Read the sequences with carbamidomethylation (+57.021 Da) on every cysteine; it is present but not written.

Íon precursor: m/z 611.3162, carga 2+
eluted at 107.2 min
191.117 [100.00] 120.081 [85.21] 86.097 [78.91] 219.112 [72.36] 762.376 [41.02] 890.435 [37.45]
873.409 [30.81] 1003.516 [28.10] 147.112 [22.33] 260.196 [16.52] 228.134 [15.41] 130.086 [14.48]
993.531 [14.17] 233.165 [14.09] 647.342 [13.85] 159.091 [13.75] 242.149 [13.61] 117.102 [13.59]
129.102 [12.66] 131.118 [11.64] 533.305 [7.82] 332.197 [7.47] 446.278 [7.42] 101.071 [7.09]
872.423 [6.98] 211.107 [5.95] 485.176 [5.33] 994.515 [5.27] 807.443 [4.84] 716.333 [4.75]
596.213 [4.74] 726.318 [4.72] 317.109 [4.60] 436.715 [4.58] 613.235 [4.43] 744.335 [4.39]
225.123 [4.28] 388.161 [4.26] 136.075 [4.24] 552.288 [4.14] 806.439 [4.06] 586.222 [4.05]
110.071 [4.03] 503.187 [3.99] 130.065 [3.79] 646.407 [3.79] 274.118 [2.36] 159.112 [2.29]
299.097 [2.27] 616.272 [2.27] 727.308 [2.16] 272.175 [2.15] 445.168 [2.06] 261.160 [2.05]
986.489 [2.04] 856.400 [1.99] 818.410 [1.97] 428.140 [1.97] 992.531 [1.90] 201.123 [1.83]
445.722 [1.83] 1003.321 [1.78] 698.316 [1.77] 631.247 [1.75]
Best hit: AFLQDNSWIK
Est. probability: 0.99
Other candidates: none
Modifications: none
Elemental formula: C57H84N14O16
Intensity explained: 81%
Bonds covered: 8 of 9
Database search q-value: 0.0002
Protein match: Sciellin (Scel, Q9EQG3)
Position in protein: 37-46
Protein's organism: Mus musculus
Residues the ladder does not order: A1-F2
Ions assigned: 86.097 -> immonium L/I | 101.071 -> immonium Q | 120.081 -> immonium F | 129.102 -> y1-H2O | 130.086 -> y1-NH3 | 147.112 -> y1 | 159.091 -> immonium W | 191.117 -> a2 | 219.112 -> b2 | 233.165 -> internal-FL-CO | 242.149 -> internal-LQ | 260.196 -> y2 | 261.160 -> internal-FL | 274.118 -> internal-SW | 299.097 -> internal-DNS-H2O | 317.109 -> internal-DNS | 332.197 -> b3 | 388.161 -> internal-NSW | 436.715 -> y7-H2O(2+) | 445.168 -> internal-QDNS | 445.722 -> y7(2+) | 446.278 -> y3 | 503.187 -> internal-DNSW | 533.305 -> y4 | 647.342 -> y5 | 762.376 -> y6 | 872.423 -> y7-H2O | 873.409 -> y7-NH3 | 890.435 -> y7 | 986.489 -> y8-NH3 | 1003.516 -> y8

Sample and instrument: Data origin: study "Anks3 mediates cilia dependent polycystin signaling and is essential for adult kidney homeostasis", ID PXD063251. Organism: Mus musculus. Anti-Anks3 immunoprecipitation with Protein G magnetic beads; SDS-PAGE, 75 kDa band excised, in-gel reduction, alkylation and trypsin digestion; nanoACQUITY C18 nanoLC, Orbitrap HCD MS/MS, label-free quantitation, triplicate injections. Sample conditions: strain: Pkd1 flox/flox; Pax8rtTA; TetOCre; material: primary kidney cell culture; extract: anti-Anks3 immunoprecipitate, 75 kDa gel band. The sample was digested using trypsin. The experiment used Q Exactive Plus as its mass spectrometer.